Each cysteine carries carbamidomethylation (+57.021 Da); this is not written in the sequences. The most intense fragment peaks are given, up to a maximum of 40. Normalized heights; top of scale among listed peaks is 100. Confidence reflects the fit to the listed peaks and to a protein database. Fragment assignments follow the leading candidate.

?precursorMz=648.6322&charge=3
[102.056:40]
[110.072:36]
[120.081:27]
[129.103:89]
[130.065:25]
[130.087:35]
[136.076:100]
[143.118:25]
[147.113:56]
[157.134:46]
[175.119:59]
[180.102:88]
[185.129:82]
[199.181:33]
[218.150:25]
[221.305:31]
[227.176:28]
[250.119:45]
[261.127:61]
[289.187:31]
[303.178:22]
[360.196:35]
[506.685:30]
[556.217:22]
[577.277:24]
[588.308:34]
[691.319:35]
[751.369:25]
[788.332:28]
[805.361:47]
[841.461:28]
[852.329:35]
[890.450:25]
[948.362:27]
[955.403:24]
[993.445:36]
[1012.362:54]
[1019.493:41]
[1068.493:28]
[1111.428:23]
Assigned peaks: 136.076 -> immonium Y; 129.103 -> y_1-H2O; 261.127 -> b_2; 147.113 -> y_1; 805.361 -> y_7; 102.056 -> immonium E; 993.445 -> y_9; 130.087 -> y_1-NH3; 360.196 -> b_3; 691.319 -> y_6; 588.308 -> b_5; 289.187 -> y_3; 788.332 -> y_7-NH3; 218.150 -> y_2; 751.369 -> b_6; 577.277 -> y_5
Leading candidate: LM(ox)VVEYAESTNNCQAAK (secure)
Modified residues: oxidation on M2 | Formula: C80H130N22O30S2 | Mass error: -0.9 ppm | Share of listed intensity explained: 44% | Organism: Homo sapiens | Order not shown by the fragments: L1-M2, V4-E5, A7-E8, S9-T10, C13-Q14

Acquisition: The biological source of the sample is Homo sapiens. Proteins were cut into peptides with trypsin. Fragmentation = HCD.